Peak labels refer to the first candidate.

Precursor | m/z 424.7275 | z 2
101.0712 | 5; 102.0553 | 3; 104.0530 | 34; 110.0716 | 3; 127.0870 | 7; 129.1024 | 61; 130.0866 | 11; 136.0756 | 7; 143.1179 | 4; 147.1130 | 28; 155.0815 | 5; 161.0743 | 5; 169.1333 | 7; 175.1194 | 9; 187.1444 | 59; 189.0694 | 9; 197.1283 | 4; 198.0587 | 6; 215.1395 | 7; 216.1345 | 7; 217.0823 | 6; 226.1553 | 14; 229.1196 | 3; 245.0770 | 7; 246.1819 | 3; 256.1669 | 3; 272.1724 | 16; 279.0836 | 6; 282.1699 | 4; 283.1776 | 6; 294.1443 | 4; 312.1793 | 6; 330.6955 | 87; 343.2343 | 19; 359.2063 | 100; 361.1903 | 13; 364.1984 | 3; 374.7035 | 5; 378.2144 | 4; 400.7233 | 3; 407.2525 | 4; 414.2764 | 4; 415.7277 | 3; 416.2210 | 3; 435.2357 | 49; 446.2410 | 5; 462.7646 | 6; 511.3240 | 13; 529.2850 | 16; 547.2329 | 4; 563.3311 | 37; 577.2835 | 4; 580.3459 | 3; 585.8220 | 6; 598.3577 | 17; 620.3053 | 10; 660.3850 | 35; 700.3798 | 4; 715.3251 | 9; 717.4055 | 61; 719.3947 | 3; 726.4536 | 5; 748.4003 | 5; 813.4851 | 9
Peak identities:
175.1194	y1
272.1724	y2
435.2357	y3
563.3311	y4
282.1699	y4²⁺
660.3850	y5
330.6955	y5²⁺
717.4055	y6
359.2063	y6²⁺
189.0694	b2
577.2835	b5
700.3798	y6-NH3
161.0743	a2
127.0870	int GP-CO
155.0815	int GP
226.1553	int PK
283.1776	int GPK
446.2410	int GPKY
104.0530	immonium M
136.0756	immonium Y
Leading candidate: MGPKYPR
Estimated probability: 99%
Modifications: none
Formula: C38H61N11O9S
Monoisotopic mass: 847.4374 Da
Matched intensity: 55%
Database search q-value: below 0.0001
From protein: Large ribosomal subunit protein uL13 (rpl13, Q6LXM6)
Residues: 64-70
Taxon: Methanococcus maripaludis
Order taken from the database: none
Looks chimeric with: TLDESKSPAPVK, 3+, precursor 424.57. Ions: y1 147.1130, b2 215.1395, y2 246.1819, y3 343.2343, y5 511.3240, y6 598.3577, y7 726.4536, y8 813.4851

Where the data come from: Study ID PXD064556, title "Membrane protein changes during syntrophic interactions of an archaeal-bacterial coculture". The study's record names Nitratidesulfovibrio vulgaris str. Hildenborough and Methanococcus maripaludis S2. Experimental condition: treatment: monoculture; material: whole cells; medium: CCMA medium, anaerobic, 37 °C; time: stationary phase. The digesting enzyme was trypsin. The measurements used Orbitrap Exploris 480 as the mass spectrometer and HCD for fragmentation.